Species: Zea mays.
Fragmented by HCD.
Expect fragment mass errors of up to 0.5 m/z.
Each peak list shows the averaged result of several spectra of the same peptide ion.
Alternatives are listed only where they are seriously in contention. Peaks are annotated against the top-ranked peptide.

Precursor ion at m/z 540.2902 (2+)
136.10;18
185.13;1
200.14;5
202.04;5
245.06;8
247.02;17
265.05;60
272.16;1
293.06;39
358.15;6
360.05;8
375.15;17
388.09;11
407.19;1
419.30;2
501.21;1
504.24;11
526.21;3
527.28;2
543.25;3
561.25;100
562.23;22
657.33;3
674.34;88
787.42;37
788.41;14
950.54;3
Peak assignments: y5 (561.25) | y6 (674.34) | a2 (265.05) | b2 (293.06) | y7 (787.42) | y5 M+1 (562.23) | immonium Y (136.10) | y3 (375.15) | y7 M+1 (788.41) | b3-H2O (388.09) | y4 (504.24) | y2-NH3 (245.06) | y3-NH3 (358.15) | y8 (950.54) | y5-H2O (543.25) | y6-NH3 (657.33) | b4-H2O (501.21)
Candidate: EYILGELSR
Confidence in the match: 99%
Other possibilities: none
Formula: C48H78N12O16 | Share of listed intensity explained: 91% | Bonds covered: 6 of 8